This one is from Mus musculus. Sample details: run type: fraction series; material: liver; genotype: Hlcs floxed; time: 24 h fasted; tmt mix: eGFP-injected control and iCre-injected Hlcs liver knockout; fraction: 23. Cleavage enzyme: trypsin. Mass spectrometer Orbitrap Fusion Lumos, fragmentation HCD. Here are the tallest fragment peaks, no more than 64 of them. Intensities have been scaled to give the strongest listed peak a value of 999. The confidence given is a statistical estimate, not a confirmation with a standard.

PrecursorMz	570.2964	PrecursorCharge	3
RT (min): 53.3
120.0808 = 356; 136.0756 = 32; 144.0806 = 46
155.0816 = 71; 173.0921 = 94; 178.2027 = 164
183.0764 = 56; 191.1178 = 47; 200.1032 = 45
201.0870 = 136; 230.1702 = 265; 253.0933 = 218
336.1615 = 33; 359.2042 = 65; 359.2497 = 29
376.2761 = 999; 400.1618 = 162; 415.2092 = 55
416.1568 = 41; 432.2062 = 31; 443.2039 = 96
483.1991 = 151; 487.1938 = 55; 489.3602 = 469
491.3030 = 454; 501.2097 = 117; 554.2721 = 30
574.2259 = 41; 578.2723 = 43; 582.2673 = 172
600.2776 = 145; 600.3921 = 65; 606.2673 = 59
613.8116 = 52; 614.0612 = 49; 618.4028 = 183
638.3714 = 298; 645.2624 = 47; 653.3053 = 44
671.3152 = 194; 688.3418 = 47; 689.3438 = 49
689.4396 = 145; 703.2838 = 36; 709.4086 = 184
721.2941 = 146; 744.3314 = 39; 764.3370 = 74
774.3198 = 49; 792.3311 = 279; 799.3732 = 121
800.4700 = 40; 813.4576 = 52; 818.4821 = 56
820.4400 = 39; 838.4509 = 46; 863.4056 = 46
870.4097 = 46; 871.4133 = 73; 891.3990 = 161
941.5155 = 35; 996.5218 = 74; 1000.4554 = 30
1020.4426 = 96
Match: FSAHYDAVEAELK[TMT6plex] (99%)
Modifications: a TMT 6/10/11-plex tag on K13; Formula: C75[13C]4H118N17[15N]O24; Calculated monoisotopic mass: 1707.8671 Da; Precursor error: +0.2 ppm; Matched intensity: 54%; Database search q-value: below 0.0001; Measured neutral mass: 1707.867 Da
Fragment matches:
376.2761,y1
489.3602,y2
618.4028,y3
689.4396,y4
818.4821,y5
443.2039,b4
606.2673,b5
721.2941,b6
792.3311,b7
891.3990,b8
1020.4426,b9
359.2497,y1-NH3
600.3921,y3-H2O
800.4700,y5-H2O
703.2838,b6-H2O
774.3198,b7-H2O
415.2092,a4
578.2723,a5
764.3370,a7
863.4056,a8
173.0921,int EA-CO
183.0764,int EA-H2O
201.0870,int EA
416.1568,int HYD
487.1938,int AHYD
120.0808,imm(F)
136.0756,imm(Y)
230.1702,cleaved tag